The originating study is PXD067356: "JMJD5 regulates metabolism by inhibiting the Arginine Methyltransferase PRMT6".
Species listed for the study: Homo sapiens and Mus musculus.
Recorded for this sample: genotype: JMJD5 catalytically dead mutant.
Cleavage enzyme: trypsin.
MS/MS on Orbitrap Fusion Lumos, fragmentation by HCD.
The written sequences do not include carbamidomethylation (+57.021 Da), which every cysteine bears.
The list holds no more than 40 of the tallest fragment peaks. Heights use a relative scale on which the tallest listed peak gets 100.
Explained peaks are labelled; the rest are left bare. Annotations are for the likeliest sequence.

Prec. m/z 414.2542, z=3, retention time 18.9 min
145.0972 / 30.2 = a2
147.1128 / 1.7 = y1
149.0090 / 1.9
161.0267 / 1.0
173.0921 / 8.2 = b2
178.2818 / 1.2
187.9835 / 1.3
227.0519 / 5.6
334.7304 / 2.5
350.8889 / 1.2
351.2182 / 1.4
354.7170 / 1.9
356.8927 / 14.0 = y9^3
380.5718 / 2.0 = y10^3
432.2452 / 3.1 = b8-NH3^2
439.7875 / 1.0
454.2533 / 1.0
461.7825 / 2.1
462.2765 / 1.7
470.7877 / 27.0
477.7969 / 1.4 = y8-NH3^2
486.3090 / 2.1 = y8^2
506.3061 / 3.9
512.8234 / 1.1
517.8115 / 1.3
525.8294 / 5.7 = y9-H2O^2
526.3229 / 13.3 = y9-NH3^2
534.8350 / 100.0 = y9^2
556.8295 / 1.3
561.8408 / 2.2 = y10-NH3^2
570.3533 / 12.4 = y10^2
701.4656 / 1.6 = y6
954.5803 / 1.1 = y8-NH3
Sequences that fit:
  TAPNRAIRITK, 99%
Elemental formula: C53H97N19O15
Theoretical neutral mass: 1239.7412 Da
Precursor mass error: -0.3 ppm
Explained intensity: 77%
Backbone bonds with an ion: 5 of 10
Protein: Deoxynucleoside triphosphate triphosphohydrolase SAMHD1 (SAMHD1, Q9Y3Z3)
Position in protein: 524-534
Taxon: Homo sapiens
Order not fixed by the main ion series: N4-R5, A6-T10